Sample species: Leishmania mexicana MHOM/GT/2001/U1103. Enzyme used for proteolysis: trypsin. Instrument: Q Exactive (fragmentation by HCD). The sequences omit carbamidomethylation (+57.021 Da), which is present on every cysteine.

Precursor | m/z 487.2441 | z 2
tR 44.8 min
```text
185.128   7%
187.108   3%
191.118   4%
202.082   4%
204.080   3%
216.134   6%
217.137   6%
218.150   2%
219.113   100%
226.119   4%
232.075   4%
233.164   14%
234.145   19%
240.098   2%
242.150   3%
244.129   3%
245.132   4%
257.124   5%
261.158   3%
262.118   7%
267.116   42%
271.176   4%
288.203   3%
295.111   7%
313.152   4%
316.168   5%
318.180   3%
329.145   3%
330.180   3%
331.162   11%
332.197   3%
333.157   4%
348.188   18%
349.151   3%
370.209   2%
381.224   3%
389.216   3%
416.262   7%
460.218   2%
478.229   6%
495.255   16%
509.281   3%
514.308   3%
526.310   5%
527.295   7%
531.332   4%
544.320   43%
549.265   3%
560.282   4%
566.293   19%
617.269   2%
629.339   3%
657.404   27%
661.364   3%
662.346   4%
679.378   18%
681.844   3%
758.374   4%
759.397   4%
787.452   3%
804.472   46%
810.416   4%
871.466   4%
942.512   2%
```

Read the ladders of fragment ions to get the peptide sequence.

For the precursor at m/z 487.2441 in charge state 2+, the neutral mass is 972.474 Da.

Starting from water plus a proton (19.018), the y series reads from the C-terminus:
y2 234.145: +215.127 = maybe K + S; order not shown
y3 348.188: +114.043 = N
y4 495.255: +147.067 = F
y5 566.293: +71.038 = A
y6 679.378: +113.085 = L/I
y7 810.416: +131.038 = M
From the end of the y ladder to the whole peptide (MH+): 163.06 = Y

From these steps alone: YMLAFN[gap 215.127]. L stands for leucine or isoleucine, which have the same mass.

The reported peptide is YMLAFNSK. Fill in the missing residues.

SK accounts for the 215.127 gap (calc. 215.127).
Calculated mass 972.474 Da; observed 972.474 Da.

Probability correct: 0.99
Fragment ions:
* 216.134 = y2-H2O
* 234.145 = y2
* 267.116 = a2
* 295.111 = b2
* 316.168 = int(MLA)
* 330.180 = y3-H2O
* 331.162 = y3-NH3
* 332.197 = int(LAF)
* 333.157 = int(AFN)
* 348.188 = y3
* 349.151 = int(FNS)
* 478.229 = y4-NH3
* 495.255 = y4
* 549.265 = y5-NH3
* 566.293 = y5
* 661.364 = y6-H2O
* 662.346 = y6-NH3
* 679.378 = y6
* 810.416 = y7